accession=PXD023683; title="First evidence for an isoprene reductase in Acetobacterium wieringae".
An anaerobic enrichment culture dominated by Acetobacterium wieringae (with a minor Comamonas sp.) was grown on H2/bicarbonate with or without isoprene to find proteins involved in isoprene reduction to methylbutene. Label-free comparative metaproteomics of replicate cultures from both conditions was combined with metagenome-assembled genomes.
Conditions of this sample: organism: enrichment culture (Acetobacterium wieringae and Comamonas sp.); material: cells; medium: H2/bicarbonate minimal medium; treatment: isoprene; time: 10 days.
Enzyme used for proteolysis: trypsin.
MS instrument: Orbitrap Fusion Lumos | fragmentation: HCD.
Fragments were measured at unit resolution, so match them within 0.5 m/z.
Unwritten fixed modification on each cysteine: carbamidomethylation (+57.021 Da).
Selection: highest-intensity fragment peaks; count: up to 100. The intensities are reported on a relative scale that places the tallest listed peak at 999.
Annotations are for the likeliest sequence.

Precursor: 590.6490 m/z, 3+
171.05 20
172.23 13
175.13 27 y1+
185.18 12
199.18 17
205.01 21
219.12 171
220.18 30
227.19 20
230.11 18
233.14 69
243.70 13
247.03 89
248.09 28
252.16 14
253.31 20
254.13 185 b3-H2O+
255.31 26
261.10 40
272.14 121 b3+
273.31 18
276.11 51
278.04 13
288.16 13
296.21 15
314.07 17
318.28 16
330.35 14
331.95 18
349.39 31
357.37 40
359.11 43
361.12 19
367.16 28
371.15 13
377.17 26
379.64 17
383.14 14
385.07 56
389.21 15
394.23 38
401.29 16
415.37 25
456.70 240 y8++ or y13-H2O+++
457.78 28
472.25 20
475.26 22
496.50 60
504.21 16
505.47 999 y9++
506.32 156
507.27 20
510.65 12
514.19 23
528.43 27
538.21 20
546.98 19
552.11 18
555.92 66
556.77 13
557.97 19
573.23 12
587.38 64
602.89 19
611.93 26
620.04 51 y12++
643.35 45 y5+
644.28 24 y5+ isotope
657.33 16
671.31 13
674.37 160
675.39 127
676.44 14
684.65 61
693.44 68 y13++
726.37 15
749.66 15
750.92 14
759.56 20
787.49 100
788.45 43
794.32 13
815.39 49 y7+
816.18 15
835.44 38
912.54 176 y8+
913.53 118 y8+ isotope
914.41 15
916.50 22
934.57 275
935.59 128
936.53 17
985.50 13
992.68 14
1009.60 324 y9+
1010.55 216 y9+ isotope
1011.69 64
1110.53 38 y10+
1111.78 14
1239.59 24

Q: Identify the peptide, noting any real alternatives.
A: ASLIFGATPPGDFLAHR
P(correct): 99%

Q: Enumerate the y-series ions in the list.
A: y1, y5, y7, y8, y9, y10, y12 and y13.

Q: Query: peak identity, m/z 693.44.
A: The peak at m/z 693.44 is assigned to y13++, which represents the last 13 residues (FGATPPGDFLAHR), charge 2+.

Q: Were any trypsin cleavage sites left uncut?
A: No site was missed.